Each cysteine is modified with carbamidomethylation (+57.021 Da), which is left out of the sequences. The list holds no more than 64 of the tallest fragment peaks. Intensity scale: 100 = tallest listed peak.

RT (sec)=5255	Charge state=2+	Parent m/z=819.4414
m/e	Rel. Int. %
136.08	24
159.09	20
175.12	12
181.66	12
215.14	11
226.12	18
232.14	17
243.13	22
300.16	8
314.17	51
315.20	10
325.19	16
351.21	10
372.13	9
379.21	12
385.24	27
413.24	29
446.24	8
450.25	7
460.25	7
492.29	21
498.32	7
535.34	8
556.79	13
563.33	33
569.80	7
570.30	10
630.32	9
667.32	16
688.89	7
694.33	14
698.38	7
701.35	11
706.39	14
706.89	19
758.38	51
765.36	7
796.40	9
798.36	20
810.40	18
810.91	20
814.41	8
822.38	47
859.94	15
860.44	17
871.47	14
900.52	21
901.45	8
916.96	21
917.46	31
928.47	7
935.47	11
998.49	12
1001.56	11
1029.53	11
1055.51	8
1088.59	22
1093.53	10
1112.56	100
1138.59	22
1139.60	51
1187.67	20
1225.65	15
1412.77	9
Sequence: LEAVIPNCPVVMPAK
Confidence in the match: 99%
Modified residues: only the fixed ones | Molecular formula: C73H124N18O20S2 | Theoretical neutral mass: 1636.8681 Da | Precursor mass error: +0.1 ppm | Intensity explained: 27% | Cleavages seen: 6 of 14 | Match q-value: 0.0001 | Protein's organism: Mycobacterium tuberculosis
Explained peaks: 315.20 = y3, 446.24 = y4, 1112.56 = y10, 556.79 = y10^2, 1225.65 = y11, 698.38 = y13^2, 243.13 = b2, 314.17 = b3, 413.24 = b4, 215.14 = a2, 300.16 = internal EAV, 325.19 = internal IPN, 372.13 = internal PNC, 667.32 = internal PNCPVV
Probably co-isolated: LGAHLAPGTTVMHEGFVNYNAGTLGASM[+15.9949]VEGR/4 at m/z 819.15, with 175.12 = y1, 232.14 = y2, 379.21 = b4, 460.25 = y4, 492.29 = b5, 563.33 = b6, 765.36 = y7, 822.38 = y8, 935.47 = y9, 1093.53 = y11

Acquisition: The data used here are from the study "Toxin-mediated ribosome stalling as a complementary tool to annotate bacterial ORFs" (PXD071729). The analysed material came from Mycobacterium tuberculosis H37Rv. Digestion of the proteins employed trypsin. The measurements were made on Orbitrap Eclipse.